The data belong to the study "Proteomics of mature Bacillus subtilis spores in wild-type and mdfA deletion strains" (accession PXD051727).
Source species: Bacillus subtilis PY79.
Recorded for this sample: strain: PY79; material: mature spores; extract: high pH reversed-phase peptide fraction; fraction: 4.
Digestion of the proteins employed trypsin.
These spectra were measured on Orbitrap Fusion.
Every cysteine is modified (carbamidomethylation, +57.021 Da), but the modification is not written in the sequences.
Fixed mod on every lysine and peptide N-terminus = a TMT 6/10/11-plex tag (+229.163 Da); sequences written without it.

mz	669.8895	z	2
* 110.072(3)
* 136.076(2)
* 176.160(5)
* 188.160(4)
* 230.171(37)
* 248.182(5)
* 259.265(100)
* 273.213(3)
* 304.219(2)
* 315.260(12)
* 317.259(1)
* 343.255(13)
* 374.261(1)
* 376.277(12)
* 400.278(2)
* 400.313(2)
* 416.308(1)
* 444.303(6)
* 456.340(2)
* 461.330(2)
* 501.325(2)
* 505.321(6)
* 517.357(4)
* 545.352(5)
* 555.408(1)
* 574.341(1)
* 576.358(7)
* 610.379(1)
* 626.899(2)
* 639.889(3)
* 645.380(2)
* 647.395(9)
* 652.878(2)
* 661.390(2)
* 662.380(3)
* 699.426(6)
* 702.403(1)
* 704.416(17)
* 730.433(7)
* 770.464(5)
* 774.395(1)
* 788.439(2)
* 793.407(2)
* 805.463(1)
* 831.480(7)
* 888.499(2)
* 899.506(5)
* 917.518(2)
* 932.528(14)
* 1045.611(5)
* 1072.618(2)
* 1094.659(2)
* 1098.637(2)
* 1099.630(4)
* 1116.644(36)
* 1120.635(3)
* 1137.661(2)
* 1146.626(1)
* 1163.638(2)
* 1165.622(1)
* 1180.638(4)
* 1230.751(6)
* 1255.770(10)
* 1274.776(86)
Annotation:
mz,ion
376.277,y1 +K
505.321,y2 +E
576.358,y3 +A
647.395,y4 +A
343.255,b1 +L
444.303,b2 +T
545.352,b3 +T
730.433,y5-CH4SO
831.480,y6-CH4SO
932.528,y7-CH4SO
699.426,b5-CH4SO
770.464,b6-CH4SO
899.506,b7-CH4SO
315.260,a1
416.308,a2
517.357,a3
230.171,tag ion
Suggested sequence: LTTM(+15.99)AAEK (99%)
Elemental formula: C52[13C]8H105N11[15N]2O18S; Explained intensity: 31%; From protein: Putative pre-16S rRNA nuclease (yrrK, O34634); Position in protein: 98-105